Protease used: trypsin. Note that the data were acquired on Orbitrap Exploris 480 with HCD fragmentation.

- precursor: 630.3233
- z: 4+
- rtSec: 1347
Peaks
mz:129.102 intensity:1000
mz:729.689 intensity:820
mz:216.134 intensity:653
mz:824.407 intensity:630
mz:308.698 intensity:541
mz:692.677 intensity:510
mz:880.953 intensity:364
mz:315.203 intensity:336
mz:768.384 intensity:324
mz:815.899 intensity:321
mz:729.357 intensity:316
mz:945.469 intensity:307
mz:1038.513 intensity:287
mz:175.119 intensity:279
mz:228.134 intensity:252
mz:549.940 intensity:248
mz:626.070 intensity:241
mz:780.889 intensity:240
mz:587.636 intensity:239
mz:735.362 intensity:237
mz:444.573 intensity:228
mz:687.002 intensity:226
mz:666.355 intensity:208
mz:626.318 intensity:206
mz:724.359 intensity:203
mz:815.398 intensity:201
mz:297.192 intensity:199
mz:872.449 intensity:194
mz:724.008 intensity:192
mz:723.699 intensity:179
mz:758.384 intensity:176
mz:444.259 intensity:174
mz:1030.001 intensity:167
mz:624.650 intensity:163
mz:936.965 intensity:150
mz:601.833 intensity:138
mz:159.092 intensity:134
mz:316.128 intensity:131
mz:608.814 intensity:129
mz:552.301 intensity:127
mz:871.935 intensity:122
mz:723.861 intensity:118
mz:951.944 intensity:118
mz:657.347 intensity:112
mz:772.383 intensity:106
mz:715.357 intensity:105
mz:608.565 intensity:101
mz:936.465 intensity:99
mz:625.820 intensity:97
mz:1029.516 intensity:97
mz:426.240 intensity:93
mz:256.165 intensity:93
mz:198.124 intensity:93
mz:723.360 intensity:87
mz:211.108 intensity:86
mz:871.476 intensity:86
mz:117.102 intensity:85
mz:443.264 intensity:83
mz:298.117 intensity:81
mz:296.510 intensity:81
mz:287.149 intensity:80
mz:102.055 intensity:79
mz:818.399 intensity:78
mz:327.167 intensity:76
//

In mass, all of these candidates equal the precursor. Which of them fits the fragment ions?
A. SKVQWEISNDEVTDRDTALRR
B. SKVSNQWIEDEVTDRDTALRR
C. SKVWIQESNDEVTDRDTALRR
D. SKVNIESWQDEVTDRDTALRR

Option: A; peptide: SKVQWEISNDEVTDRDTALRR.

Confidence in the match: 0.99
Marked peaks:
175.119 → y1
308.698 → y5^2+
444.259 → y7^2+
296.510 → y7^3+
552.301 → y9^2+
601.833 → y10^2+
666.355 → y11^2+
444.573 → y11^3+
780.889 → y13^2+
824.407 → y14^2+
549.940 → y14^3+
880.953 → y15^2+
587.636 → y15^3+
945.469 → y16^2+
1038.513 → y17^2+
692.677 → y17^3+
735.362 → y18^3+
768.384 → y19^3+
608.565 → y20^4+
216.134 → b2
315.203 → b3
443.264 → b4
758.384 → b6
871.476 → b7
951.944 → b16^2+
657.347 → y11-H2O^2+
715.357 → y12-NH3^2+
772.383 → y13-NH3^2+
815.398 → y14-H2O^2+
815.899 → y14-NH3^2+
871.935 → y15-H2O^2+
936.465 → y16-H2O^2+
936.965 → y16-NH3^2+
1030.001 → y17-NH3^2+
198.124 → b2-H2O
297.192 → b3-H2O
625.820 → precursor-H2O^4+
626.070 → precursor-NH3^4+
228.134 → internal VQ
298.117 → internal WE-H2O
316.128 → internal WE
102.055 → immonium E
159.092 → immonium W
608.814 → y20^4+ M+1
626.318 → precursor-NH3^4+ M+1